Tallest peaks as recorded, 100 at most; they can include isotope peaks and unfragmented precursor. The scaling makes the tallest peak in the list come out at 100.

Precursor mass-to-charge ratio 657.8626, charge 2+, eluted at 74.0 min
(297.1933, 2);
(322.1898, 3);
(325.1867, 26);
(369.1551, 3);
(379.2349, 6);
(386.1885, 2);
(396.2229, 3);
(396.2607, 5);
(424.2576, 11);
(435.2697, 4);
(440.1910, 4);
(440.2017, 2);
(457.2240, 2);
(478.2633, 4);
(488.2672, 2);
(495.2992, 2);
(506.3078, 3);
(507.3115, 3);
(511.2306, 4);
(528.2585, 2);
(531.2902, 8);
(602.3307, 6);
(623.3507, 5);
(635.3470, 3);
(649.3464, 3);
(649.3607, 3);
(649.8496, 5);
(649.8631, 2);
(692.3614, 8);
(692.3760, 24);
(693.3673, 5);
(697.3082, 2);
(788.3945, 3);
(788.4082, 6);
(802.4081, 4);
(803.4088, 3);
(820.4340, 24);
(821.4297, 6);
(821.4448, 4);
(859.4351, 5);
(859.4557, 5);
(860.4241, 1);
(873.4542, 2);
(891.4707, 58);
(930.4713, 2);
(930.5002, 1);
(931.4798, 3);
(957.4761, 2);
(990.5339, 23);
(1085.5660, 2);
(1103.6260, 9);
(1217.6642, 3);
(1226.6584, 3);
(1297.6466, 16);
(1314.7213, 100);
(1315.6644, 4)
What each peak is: 297.19 = a3, 322.19 = y2, 325.19 = b3, 396.26 = a4, 424.26 = b4, 435.27 = y3, 478.26 = b5-NH3, 495.30 = b5, 506.31 = y4, 623.35 = b6, 635.35 = y5, 649.35 = p-NH3++, 649.85 = p-NH3++ isotope, 692.38 = y6, 802.41 = y7-H2O, 803.41 = y7-H2O isotope, 820.43 = y7, 821.44 = y7 isotope, 873.45 = y8-H2O, 891.47 = y8, 990.53 = y9, 1103.63 = y10, 1217.66 = y11, 1314.72 = p
Suggested sequence: PNLVAQGEALFR
P(correct): 99%
Lower-ranked matches: n/a
Modifications: none
Matched intensity: 73%
Cleavages seen: 10 of 11
Neutral mass: 1313.711 Da
Order taken from the database: F11-R12

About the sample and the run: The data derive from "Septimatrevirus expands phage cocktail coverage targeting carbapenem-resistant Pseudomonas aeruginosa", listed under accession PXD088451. The proteins had been digested by trypsin. Spectrometer: timsTOF HT.